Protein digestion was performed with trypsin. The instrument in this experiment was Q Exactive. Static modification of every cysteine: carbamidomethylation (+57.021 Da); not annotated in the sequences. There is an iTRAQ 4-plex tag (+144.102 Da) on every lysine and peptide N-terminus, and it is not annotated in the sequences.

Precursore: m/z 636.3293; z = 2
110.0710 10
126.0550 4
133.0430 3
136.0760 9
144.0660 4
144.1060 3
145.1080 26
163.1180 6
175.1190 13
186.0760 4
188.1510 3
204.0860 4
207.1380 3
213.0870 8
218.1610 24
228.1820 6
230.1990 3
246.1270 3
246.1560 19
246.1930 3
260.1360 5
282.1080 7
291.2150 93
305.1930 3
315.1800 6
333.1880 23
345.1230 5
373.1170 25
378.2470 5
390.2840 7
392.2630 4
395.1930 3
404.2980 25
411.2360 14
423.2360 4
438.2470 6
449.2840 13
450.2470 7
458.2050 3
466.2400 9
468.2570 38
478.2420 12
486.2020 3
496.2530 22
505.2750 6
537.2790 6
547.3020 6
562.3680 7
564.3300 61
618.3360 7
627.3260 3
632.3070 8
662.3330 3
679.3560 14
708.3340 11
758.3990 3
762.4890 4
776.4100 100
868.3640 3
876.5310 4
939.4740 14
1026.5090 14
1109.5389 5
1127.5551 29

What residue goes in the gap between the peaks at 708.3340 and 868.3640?
A residue mass of 160.0306, that of cysteine (C) with carbamidomethylation, matches the observed gap of 160.0300.

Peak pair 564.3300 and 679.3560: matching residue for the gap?
Taking the difference yields 115.0260, in agreement with aspartate (D), residue mass 115.0269.

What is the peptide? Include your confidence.
TSYPDCIK (high, 99%)

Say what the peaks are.
291.2150  y1
404.2980  y2
564.3300  y3
679.3560  y4
776.4100  y5
939.4740  y6
1026.5090  y7
246.1560  b1
333.1880  b2
496.2530  b3
708.3340  b5
868.3640  b6
547.3020  y3-NH3
662.3330  y4-NH3
758.3990  y5-H2O
315.1800  b2-H2O
478.2420  b3-H2O
218.1610  a1
305.1930  a2
468.2570  a3
627.3260  p-H2O^2
213.0870  int. PD
373.1170  int. PDC
486.2020  int. PDCI
133.0430  C(cam) immonium
136.0760  Y immonium
145.1080  whole tag

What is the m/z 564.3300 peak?
The signal at m/z 564.3300 is annotated y3: the last 3 residues (CIK), charge 1+.

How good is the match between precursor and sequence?
The calculated m/z equals 636.3308; accordingly, the error equals -2.4 ppm.